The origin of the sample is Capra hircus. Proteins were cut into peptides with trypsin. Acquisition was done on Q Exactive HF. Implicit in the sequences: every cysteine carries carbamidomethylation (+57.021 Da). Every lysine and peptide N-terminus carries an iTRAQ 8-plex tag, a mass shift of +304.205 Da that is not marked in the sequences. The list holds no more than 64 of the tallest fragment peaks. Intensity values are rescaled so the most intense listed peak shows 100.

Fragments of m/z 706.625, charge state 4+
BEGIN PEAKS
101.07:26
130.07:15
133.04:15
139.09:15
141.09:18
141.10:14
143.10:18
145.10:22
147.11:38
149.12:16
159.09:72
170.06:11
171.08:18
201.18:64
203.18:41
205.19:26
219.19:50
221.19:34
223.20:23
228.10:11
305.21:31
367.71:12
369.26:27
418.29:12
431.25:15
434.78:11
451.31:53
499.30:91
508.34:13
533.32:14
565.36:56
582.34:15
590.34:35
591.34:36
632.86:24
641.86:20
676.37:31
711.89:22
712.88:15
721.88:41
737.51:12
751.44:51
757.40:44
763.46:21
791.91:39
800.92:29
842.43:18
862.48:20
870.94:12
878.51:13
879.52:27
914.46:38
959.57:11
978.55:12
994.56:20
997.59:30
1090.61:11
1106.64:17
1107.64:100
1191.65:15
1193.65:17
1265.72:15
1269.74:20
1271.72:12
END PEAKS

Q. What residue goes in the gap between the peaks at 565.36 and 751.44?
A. A residue mass of 186.08, that of tryptophan (W), matches the observed gap of 186.08.

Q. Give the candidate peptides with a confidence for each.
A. {"KMEPSTCASTGSVQWNK": "99%"}

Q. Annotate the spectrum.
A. imm. Q = 101.07 | imm. C(cam) = 133.04 | imm. W = 159.09 | whole tag = 305.21 | y3-NH3++ = 367.71 | b1++ = 369.26 | b2++ = 434.78 | y1 = 451.31 | b3++ = 499.30 | y2 = 565.36 | b5-H2O++ = 582.34 | b5++ = 591.34 | b6-H2O++ = 632.86 | b6++ = 641.86 | b7-H2O++ = 712.88 | b7++ = 721.88 | b1 = 737.51 | y3 = 751.44 | b8++ = 757.40 | b9-H2O++ = 791.91 | b9++ = 800.92 | b10-H2O++ = 842.43 | y4-NH3 = 862.48 | b11-H2O++ = 870.94 | b12-H2O++ = 914.46 | y5 = 978.55 | b3 = 997.59

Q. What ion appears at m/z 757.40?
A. m/z 757.40 is due to b8++, that is, the first 8 residues (KMEPSTCA), charge 2+.

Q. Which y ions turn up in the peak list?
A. y1, y2, y3 and y5.

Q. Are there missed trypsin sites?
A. Missed after K1; count 1.